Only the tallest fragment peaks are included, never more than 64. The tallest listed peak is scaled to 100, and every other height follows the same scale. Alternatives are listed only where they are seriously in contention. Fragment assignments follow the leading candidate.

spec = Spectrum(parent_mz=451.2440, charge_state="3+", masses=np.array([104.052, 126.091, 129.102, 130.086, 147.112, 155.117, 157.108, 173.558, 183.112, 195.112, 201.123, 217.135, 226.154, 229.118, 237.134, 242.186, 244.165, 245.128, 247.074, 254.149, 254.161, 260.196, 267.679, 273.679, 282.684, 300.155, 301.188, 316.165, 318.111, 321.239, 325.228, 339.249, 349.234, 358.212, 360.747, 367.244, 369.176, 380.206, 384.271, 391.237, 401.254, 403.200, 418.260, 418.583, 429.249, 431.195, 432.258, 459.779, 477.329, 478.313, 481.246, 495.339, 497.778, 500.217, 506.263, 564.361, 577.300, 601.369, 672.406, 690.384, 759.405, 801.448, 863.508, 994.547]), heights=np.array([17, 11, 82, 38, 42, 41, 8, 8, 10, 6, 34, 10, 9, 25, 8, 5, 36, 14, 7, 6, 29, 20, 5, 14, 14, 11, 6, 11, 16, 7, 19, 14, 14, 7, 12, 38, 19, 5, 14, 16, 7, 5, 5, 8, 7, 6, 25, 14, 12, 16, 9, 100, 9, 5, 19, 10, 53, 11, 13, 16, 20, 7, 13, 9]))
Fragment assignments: 104.052 [imm M]; 129.102 [y1-H2O]; 130.086 [y1-NH3]; 147.112 [y1]; 217.135 [MI-CO internal]; 237.134 [b2-NH3]; 242.186 [y2-H2O]; 245.128 [MI internal]; 247.074 [DM internal]; 254.161 [b2]; 260.196 [y2]; 282.684 [b5-H3PO4(2+)]; 300.155 [LAD internal]; 318.111 [ADM internal]; 339.249 [a3]; 349.234 [b3-H2O]; 367.244 [b3]; 380.206 [y7-H3PO4(2+)]; 391.237 [y3]; 418.583 [p-H3PO4(3+)]; 431.195 [LADM internal]; 432.258 [b8-H3PO4(2+)]; 477.329 [b4-H2O]; 478.313 [b4-NH3]; 481.246 [b8(2+)]; 495.339 [b4]; 497.778 [b9-H3PO4(2+)]; 506.263 [y4]; 564.361 [b5-H3PO4]; 577.300 [y5]; 690.384 [y6]; 759.405 [y7-H3PO4]; 863.508 [b8-H3PO4]; 994.547 [b9-H3PO4]
Candidates, best first:
- RPLKS(ph)LADMIK, confident
Formula: C56H103N16O18PS
Matched intensity: 66%
Cleavages seen: 9 of 10

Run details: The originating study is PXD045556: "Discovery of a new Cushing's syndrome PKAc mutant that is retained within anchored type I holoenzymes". Species in the dataset: Escherichia coli and Homo sapiens.